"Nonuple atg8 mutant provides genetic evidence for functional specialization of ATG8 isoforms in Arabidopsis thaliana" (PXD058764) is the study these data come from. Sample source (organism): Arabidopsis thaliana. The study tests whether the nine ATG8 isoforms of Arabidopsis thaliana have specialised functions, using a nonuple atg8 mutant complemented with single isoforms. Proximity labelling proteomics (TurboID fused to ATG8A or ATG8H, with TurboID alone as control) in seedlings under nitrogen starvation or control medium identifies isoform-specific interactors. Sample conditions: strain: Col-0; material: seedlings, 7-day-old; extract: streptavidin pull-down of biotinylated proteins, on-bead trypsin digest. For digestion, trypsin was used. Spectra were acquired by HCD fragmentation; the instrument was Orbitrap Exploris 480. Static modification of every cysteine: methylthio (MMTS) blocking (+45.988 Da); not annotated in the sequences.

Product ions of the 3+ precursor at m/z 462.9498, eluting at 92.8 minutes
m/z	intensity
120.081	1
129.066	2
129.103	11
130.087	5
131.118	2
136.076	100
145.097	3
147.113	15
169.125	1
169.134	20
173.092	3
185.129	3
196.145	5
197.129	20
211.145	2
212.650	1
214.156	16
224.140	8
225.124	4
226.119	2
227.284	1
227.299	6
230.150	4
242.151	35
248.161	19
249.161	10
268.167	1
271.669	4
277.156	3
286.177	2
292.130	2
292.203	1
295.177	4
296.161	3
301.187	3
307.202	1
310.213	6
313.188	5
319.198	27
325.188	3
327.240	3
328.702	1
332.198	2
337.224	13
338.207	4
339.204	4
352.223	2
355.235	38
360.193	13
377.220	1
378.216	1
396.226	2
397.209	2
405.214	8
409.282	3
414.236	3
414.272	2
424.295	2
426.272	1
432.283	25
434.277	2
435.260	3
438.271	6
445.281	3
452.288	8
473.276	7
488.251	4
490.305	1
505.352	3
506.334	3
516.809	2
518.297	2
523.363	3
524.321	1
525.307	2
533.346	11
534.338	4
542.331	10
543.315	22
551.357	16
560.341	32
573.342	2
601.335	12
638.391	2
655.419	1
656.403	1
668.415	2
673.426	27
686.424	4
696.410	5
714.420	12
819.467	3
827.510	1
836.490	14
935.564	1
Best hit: QLLPVYIQIATK (prob. 0.99)
Modifications: none | Formula: C66H111N15O17 | Calculated monoisotopic mass: 1385.8282 Da | Precursor error: -0.5 ppm | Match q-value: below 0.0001 | Observed mass: 1385.828 Da | Order not shown by the fragments: Q1-L2
Fragment assignments: 129.103 is y1-H2O | 130.087 is y1-NH3 | 136.076 is imm(Y) | 145.097 is AT-CO internal | 147.113 is y1 | 169.134 is PV-CO internal | 173.092 is AT internal | 185.129 is IA internal | 197.129 is PV internal | 211.145 is LP internal | 214.156 is a2 | 224.140 is b2-H2O | 225.124 is b2-NH3 | 230.150 is y2-H2O | 242.151 is b2 | 248.161 is y2 | 249.161 is YI-CO internal | 268.167 is IAT-H2O internal | 271.669 is y5-H2O 2+ | 277.156 is YI internal | 286.177 is IAT internal | 301.187 is y3-H2O | 310.213 is LPV internal | 313.188 is QIA internal | 319.198 is y3 | 327.240 is a3 | 328.702 is y6-NH3 2+ | 337.224 is b3-H2O | 338.207 is b3-NH3 | 355.235 is b3 | 360.193 is PVY internal | 405.214 is YIQ internal | 414.236 is QIAT internal | 414.272 is y4-H2O | 424.295 is a4 | 426.272 is IQIA internal | 432.283 is y4 | 434.277 is b4-H2O | 435.260 is b4-NH3 | 452.288 is b4 | 473.276 is LPVY internal | 516.809 is y9 2+ | 518.297 is YIQI internal | 523.363 is a5 | 533.346 is b5-H2O | 542.331 is y5-H2O | 543.315 is y5-NH3 | 551.357 is b5 | 560.341 is y5 | 601.335 is PVYIQ internal | 655.419 is y6-H2O | 656.403 is y6-NH3 | 673.426 is y6 | 686.424 is a6 | 696.410 is b6-H2O | 714.420 is b6 | 819.467 is y7-NH3 | 827.510 is b7 | 836.490 is y7 | 935.564 is y8